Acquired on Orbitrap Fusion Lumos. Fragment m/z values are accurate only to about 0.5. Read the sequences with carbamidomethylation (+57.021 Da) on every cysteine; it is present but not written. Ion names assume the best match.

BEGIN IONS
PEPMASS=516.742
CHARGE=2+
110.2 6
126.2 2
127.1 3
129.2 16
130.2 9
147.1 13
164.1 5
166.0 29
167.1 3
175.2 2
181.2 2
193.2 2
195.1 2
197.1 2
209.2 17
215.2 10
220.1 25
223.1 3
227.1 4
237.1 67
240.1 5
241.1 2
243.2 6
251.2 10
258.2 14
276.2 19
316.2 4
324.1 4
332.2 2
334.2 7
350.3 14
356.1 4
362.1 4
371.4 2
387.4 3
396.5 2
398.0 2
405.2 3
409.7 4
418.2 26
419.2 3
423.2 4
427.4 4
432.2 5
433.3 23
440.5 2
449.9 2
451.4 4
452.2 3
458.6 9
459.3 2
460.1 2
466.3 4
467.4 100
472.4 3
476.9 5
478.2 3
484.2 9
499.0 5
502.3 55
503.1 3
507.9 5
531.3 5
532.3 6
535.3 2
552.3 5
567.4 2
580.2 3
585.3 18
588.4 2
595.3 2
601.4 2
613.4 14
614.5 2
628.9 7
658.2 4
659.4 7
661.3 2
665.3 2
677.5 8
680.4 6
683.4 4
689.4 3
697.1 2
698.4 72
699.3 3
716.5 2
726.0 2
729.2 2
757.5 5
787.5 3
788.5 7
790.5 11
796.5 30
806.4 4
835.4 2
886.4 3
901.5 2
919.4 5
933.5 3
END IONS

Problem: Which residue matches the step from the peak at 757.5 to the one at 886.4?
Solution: Peak-to-peak difference 128.9; matches glutamate (E), residue mass 129.0.

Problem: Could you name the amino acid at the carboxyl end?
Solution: K, lysine.

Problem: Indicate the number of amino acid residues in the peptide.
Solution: Its length is 8 residues.

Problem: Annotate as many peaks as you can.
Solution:
ion	m/z
y1	147.1
y2	276.2
y3	405.2
y4	502.3
y6	796.5
y7	933.5
b2	237.1
b3	350.3
b4	531.3
b6	757.5
b7	886.4
y1-H2O	129.2
y2-H2O	258.2
y4-H2O	484.2
y5-H3PO4	585.3
y5-H2O	665.3
y6-H3PO4	698.4
y7-H3PO4	835.4
y7-H3PO4++	418.2
b2-NH3	220.1
b3-H2O	332.2
b4-H3PO4	433.3
b6-H3PO4	659.4
b7-H3PO4	788.5
a2	209.2
y4 isotope	503.1
y6-H3PO4 isotope	699.3

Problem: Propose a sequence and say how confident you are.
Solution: VHLT(+79.97)PEEK (99%)

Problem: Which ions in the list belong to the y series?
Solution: y1, y2, y3, y4, y6 and y7.